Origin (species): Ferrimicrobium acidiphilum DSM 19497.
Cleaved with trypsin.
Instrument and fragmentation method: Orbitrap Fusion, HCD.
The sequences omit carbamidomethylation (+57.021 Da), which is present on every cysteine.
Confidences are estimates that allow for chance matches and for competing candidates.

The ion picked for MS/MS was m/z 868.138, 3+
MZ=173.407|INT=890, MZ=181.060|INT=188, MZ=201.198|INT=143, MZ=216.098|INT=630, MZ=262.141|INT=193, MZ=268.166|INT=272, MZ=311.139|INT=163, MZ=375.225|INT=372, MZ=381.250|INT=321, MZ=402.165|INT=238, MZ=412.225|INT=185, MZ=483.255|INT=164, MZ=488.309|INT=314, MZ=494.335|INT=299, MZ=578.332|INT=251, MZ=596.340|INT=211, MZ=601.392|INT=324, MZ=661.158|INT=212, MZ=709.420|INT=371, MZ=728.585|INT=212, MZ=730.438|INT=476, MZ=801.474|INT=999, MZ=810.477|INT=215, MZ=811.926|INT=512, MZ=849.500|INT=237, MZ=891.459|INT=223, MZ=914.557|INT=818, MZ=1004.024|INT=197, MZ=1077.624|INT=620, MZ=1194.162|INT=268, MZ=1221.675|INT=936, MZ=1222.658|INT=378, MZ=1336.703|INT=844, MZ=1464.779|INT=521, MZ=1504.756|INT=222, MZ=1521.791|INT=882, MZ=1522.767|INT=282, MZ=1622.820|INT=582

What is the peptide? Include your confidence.
SQPVALITGITGQDGSYLAELLLDK, very strong, 99%

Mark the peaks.
216.098 (b2), 262.141 (y2), 268.166 (int. PVA), 375.225 (y3), 381.250 (int. PVAL), 402.165 (int. TGQD), 412.225 (b4), 483.255 (b5), 488.309 (y4), 494.335 (int. PVALI), 578.332 (b6-H2O), 596.340 (b6), 601.392 (y5), 709.420 (b7), 730.438 (y6), 801.474 (y7), 810.477 (b8), 811.926 (y15++), 914.557 (y8), 1004.024 (y19++), 1077.624 (y9), 1194.162 (y23++), 1221.675 (y11), 1336.703 (y12), 1464.779 (y13), 1504.756 (y14-NH3), 1521.791 (y14), 1622.820 (y15)

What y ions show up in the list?
y2, y3, y4, y5, y6, y7, y8, y9, y11, y12, y13, y14, y15, y19 and y23.

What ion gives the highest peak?
Peak at m/z 801.474, assigned y7: the last 7 residues (AELLLDK), charge 1+.

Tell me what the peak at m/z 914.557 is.
m/z 914.557 is assigned as y8, that is, the last 8 residues (LAELLLDK), charge 1+.